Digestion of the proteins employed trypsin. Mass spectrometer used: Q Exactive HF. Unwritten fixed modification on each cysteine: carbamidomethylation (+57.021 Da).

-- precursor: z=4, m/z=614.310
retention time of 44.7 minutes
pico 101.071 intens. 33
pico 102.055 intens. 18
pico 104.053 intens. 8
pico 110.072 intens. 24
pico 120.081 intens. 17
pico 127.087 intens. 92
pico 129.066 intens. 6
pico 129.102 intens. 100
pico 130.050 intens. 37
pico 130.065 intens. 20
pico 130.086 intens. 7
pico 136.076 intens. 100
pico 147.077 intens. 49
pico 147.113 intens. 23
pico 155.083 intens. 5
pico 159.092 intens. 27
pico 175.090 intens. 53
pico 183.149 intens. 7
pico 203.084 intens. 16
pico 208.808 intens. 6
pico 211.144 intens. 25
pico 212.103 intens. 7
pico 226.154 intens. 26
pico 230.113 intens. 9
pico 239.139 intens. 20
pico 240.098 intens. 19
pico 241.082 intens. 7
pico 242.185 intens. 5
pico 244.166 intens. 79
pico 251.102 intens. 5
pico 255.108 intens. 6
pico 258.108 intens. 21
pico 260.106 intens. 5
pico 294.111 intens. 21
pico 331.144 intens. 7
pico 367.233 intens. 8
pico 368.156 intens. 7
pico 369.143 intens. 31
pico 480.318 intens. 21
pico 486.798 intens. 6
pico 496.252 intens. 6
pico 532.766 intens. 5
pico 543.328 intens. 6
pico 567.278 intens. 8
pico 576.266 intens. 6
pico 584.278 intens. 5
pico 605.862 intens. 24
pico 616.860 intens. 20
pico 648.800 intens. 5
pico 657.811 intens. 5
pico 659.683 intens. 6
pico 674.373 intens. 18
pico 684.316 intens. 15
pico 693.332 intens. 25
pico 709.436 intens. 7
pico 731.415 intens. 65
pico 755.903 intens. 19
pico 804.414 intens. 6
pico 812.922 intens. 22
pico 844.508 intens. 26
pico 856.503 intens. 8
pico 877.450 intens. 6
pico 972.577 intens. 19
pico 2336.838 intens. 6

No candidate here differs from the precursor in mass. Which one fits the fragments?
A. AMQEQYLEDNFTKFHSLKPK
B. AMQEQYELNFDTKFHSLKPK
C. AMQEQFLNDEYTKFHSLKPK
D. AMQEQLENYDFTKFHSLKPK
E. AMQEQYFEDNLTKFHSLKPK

AMQEQLENYDFTKFHSLKPK, listed as D.

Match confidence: confident
Identified fragments: 101.071 imm Q | 102.055 imm E | 104.053 imm M | 110.072 imm H | 120.081 imm F | 129.102 y1-H2O+ | 130.086 y1-NH3+ | 136.076 imm Y | 147.113 y1+ | 175.090 a2+ | 203.084 b2+ | 226.154 y2-H2O+ | 244.166 y2+ | 331.144 b3+ | 543.328 y9++ | 616.860 y10++ | 674.373 y11++ | 709.436 y6+ | 755.903 y12++ | 804.414 y13-NH3++ | 812.922 y13++ | 856.503 y7+ | 877.450 y14++